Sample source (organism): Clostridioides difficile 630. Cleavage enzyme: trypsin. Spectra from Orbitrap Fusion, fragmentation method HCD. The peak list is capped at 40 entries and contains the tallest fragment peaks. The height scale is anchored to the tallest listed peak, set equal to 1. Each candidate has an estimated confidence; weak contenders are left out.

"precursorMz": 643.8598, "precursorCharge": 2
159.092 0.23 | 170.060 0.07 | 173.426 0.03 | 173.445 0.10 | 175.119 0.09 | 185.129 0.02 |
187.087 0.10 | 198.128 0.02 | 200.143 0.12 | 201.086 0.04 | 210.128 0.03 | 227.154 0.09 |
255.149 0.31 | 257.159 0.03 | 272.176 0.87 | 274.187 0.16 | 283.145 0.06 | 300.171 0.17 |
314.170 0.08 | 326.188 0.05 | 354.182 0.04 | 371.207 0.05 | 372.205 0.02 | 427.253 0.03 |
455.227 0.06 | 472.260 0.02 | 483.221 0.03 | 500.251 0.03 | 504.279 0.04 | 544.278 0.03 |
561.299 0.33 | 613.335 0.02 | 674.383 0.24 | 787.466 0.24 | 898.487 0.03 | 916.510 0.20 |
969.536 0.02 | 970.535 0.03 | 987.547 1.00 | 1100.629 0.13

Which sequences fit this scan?
WIAELLGTEVR
Confidence: 99%

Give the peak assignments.
987.547 -> y9 | 272.176 -> a2 | 561.299 -> y5 | 674.383 -> y6 | 787.466 -> y7 | 159.092 -> imm. W | 916.510 -> y8 | 300.171 -> b2 | 274.187 -> y2 | 1100.629 -> y10 | 175.119 -> y1 | 314.170 -> int IAE | 371.207 -> b3 | 504.279 -> y4 | 201.086 -> int AE | 500.251 -> b4 | 427.253 -> int IAEL | 257.159 -> y2-NH3 | 544.278 -> y5-NH3 | 185.129 -> int IA | 613.335 -> b5 | 969.536 -> y9-H2O

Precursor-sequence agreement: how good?
Computed m/z 643.8588, giving +1.6 ppm error.

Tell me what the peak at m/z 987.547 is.
mz=987.547; ion=y9; description=the last 9 residues (AELLGTEVR), charge 1+